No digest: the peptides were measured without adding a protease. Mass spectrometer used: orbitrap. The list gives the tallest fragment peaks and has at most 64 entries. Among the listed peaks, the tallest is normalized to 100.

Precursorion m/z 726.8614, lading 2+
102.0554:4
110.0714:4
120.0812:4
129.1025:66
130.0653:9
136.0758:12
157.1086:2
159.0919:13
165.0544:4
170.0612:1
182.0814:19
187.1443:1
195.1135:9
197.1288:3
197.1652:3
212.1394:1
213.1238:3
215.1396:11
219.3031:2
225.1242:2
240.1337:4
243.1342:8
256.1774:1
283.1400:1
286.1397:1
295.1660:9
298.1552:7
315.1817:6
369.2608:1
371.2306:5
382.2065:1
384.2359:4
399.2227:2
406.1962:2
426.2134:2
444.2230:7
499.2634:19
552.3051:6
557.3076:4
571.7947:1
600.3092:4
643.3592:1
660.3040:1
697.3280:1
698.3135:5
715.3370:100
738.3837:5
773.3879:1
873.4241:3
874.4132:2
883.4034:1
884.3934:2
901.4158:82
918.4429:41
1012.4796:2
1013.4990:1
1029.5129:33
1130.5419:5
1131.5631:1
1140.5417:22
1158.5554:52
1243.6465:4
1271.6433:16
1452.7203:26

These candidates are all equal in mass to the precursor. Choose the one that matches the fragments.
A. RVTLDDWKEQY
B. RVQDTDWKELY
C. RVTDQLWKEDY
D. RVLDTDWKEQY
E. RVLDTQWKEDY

Candidate B, RVQDTDWKELY. Compare the matched b and y ions: 3 for A, 13 for B, 4 for C, 4 for D and 4 for E.

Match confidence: 99%
Ions assigned:
182.0814 y1+
295.1660 y2+
552.3051 y4+
738.3837 y5+
256.1774 b2+
384.2359 b3+
499.2634 b4+
600.3092 b5+
715.3370 b6+
901.4158 b7+
1029.5129 b8+
1158.5554 b9+
1271.6433 b10+
406.1962 y3-H2O+
697.3280 b6-H2O+
698.3135 b6-NH3+
883.4034 b7-H2O+
884.3934 b7-NH3+
1012.4796 b8-NH3+
1140.5417 b9-H2O+
873.4241 a7+
1243.6465 a10+
1452.7203 precursor+
215.1396 internal-EL-CO
225.1242 internal-EL-H2O
243.1342 internal-EL
315.1817 internal-WK
371.2306 internal-KEL
426.2134 internal-WKE-H2O
444.2230 internal-WKE
557.3076 internal-WKEL
102.0554 imm. E
136.0758 imm. Y
159.0919 imm. W